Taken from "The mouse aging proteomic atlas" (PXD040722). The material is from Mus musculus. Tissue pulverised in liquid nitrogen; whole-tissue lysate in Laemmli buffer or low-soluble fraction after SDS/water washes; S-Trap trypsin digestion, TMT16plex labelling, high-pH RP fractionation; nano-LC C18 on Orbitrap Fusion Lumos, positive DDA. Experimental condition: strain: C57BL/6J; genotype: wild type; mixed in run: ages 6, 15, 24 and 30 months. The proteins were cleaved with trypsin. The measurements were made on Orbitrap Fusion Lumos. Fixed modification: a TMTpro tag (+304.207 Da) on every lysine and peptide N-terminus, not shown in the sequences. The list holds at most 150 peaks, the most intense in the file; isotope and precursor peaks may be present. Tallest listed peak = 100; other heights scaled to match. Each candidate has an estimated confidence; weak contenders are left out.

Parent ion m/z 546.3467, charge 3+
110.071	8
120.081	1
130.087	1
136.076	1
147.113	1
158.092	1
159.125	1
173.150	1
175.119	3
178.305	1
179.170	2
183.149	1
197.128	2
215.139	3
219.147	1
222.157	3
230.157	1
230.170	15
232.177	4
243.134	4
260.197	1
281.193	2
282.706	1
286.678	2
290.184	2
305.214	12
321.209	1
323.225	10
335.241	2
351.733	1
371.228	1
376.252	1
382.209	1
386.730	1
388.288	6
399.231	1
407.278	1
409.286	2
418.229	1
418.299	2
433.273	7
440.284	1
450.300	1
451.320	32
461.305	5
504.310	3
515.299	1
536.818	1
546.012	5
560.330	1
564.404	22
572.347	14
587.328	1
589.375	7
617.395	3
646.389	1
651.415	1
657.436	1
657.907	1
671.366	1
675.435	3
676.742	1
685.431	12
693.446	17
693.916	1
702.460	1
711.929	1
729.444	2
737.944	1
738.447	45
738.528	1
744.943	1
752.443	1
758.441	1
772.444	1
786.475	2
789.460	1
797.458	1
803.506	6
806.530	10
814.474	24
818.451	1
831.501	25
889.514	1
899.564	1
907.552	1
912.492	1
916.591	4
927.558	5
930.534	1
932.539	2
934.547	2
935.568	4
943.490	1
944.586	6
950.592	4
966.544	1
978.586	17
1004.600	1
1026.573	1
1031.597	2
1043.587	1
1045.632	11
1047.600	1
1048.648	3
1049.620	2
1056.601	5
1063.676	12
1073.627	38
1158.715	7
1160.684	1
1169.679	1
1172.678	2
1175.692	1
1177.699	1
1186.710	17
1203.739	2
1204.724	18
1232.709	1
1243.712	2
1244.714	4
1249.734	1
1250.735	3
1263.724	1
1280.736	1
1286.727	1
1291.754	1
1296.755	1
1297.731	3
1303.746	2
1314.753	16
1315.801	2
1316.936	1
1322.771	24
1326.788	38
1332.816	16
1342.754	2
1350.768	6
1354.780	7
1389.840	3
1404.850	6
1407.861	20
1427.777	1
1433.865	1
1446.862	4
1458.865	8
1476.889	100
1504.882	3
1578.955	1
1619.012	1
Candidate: QRLEIELK (prob. 99%)
Modifications: only the fixed ones
Monoisotopic mass: 1636.0169 Da
Error: +0.8 ppm
Explained intensity: 36%
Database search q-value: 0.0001
Protein: Desmoplakin (Dsp, E9Q557)
Position in protein: 1301-1308
Protein's organism: Mus musculus
Neutral mass: 1636.018 Da
Marked peaks:
m/z 1073.627: b6
m/z 451.320: y1
m/z 831.501: b4
m/z 814.474: b4-NH3
m/z 564.404: y2
m/z 1186.710: b7
m/z 693.446: y3
m/z 572.347: b2-NH3
m/z 685.431: b3-NH3
m/z 305.214: whole tag
m/z 1045.632: a6
m/z 806.530: y4
m/z 433.273: b1
m/z 589.375: b2
m/z 1158.715: a7
m/z 803.506: a4
m/z 944.586: b5
m/z 1056.601: b6-NH3
m/z 927.558: b5-NH3
m/z 935.568: y5
m/z 916.591: a5
m/z 675.435: y3-H2O
m/z 1048.648: y6
m/z 286.678: b2-NH3²⁺
m/z 1169.679: b7-NH3
m/z 282.706: y2²⁺
m/z 351.733: b3²⁺
m/z 702.460: b3